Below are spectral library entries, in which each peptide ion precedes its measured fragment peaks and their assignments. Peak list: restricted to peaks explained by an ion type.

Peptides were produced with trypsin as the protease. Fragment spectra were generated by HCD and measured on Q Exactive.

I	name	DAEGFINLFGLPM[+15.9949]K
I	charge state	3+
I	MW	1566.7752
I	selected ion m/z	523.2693
120.081 : 871 <F immonium>
129.102 : 63 <y1-H2O>
130.086 : 21 <y1-NH3>
147.113 : 62 <y1>
159.076 : 463 <a2>
177.102 : 50 <internal GF-CO>
187.071 : 319 <b2>
200.139 : 57 <internal IN-CO>
201.087 : 34 <internal AE>
205.097 : 98 <internal GF>
228.134 : 129 <internal IN>
230.150 : 37 <y2-CH4SO>
233.165 : 142 <internal FI-CO>
245.095 : 234 <internal PM[+15.9949]>
261.160 : 49 <internal FI>
294.148 : 98 <y2>
316.114 : 37 <b3>
316.129 : 29 <internal EGF-H2O>
318.182 : 66 <internal GFI>
327.203 : 386 <y3-CH4SO>
334.140 : 72 <internal EGF>
373.135 : 108 <b4>
373.190 : 61 <y3-H2O>
375.203 : 35 <internal FIN>
391.201 : 1000 <y3>
415.199 : 35 <internal GLPM[+15.9949]>
492.208 : 69 <a5>
497.308 : 173 <y5-CH4SO>
504.286 : 54 <y4>
520.205 : 130 <b5>
561.307 : 342 <y5>
633.288 : 45 <b6>
644.377 : 189 <y6-CH4SO>
708.375 : 210 <y6>
747.331 : 51 <b7>
757.461 : 35 <y7-CH4SO>
821.461 : 38 <y7>
860.415 : 42 <b8>
871.505 : 21 <y8-CH4SO>
$$$$
Match probability: 99%

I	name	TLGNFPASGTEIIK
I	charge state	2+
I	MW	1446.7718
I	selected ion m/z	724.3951
102.055 : 36 <E immonium>
120.081 : 311 <F immonium>
129.102 : 243 <y1-H2O>
130.086 : 58 <y1-NH3>
141.102 : 50 <internal PA-CO>
143.118 : 62 <internal LG-CO>
147.113 : 142 <y1>
169.097 : 41 <internal PA>
171.113 : 32 <internal LG>
172.072 : 156 <internal GN>
187.144 : 1000 <a2>
215.139 : 349 <b2>
254.150 : 40 <b3-H2O>
260.197 : 63 <y2>
272.160 : 72 <b3>
285.156 : 127 <internal LGN>
319.140 : 63 <internal GNF>
369.177 : 49 <b4-NH3>
373.281 : 40 <y3>
386.203 : 115 <b4>
458.261 : 95 <y9++>
505.277 : 51 <a5>
515.261 : 40 <b5-H2O>
516.242 : 31 <b5-NH3>
533.272 : 90 <b5>
543.241 : 118 <internal PASGTE>
660.392 : 59 <y6>
747.424 : 107 <y7>
818.462 : 87 <y8>
897.505 : 38 <y9-H2O>
915.514 : 790 <y9>
1062.583 : 92 <y10>
1176.625 : 31 <y11>
1216.622 : 45 <y12-NH3>
1233.648 : 163 <y12>
$$$$
Match probability: 99%